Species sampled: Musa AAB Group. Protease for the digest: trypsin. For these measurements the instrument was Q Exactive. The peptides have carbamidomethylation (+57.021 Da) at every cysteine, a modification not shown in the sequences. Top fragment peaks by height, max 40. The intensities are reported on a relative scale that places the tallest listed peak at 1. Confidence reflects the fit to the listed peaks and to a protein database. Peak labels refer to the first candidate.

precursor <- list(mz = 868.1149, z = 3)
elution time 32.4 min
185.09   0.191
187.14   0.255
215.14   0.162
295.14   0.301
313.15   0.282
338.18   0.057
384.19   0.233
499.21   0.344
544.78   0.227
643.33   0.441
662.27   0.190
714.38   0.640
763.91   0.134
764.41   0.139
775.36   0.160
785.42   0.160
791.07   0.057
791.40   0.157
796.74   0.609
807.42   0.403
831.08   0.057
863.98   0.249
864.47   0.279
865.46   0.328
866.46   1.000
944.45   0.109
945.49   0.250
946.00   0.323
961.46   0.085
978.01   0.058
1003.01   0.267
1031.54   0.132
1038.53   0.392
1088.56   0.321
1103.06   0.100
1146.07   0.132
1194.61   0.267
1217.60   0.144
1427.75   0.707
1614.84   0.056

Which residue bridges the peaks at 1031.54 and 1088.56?
The step is 57.02; glycine (G) has residue mass 57.02 and matches it.

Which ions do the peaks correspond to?
185.09	PS internal
187.14	a2
215.14	b2
295.14	PSQ-H2O internal
313.15	PSQ internal
338.18	y2
384.19	PSQA internal
499.21	PSQAD internal
544.78	y9^2
643.33	y5
662.27	PSQADY internal
714.38	y12^2
763.91	y13^2
764.41	y13^2 isotope
796.74	y21^3
807.42	y14^2
863.98	y15^2
945.49	y16^2
946.00	y16^2 isotope
1003.01	y17^2
1031.54	y8
1038.53	y18^2
1088.56	y9
1146.07	y20^2
1194.61	y21^2
1217.60	y10
1427.75	y12

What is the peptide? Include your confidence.
LTPSQADYISVPIEGPYKPAHYR
Certainty: near certain
Other possibilities: none found